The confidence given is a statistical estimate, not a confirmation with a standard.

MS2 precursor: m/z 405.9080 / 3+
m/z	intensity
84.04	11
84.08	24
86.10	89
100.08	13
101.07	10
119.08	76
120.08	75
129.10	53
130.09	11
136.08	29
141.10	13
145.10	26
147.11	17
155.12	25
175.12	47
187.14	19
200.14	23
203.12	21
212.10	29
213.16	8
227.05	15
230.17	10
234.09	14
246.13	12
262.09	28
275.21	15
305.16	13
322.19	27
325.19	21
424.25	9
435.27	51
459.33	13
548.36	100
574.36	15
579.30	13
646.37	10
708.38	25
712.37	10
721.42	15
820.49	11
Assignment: APNIVFDAIKK
Assignment confidence: 0.99
Mods: none
Theoretical neutral mass: 1214.7023 Da
Species: Dreissena polymorpha
Neutral mass: 1214.702 Da
Explained peaks: 84.08 -> K-NH3 immonium | 86.10 -> L/I immonium | 120.08 -> F immonium | 129.10 -> y(1)-H2O | 130.09 -> y(1)-NH3 | 141.10 -> a(2) | 147.11 -> y(1) | 230.17 -> y(4)++ | 275.21 -> y(2) | 325.19 -> internal PNI | 424.25 -> internal PNIV | 459.33 -> y(4) | 574.36 -> y(5) | 721.42 -> y(6) | 820.49 -> y(7)

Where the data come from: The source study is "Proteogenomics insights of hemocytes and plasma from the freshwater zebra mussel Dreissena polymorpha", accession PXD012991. Taxon: Dreissena polymorpha. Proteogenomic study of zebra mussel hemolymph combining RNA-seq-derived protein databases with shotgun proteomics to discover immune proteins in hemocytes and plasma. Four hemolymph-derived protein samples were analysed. Digest: trypsin. Source instrument: Q Exactive.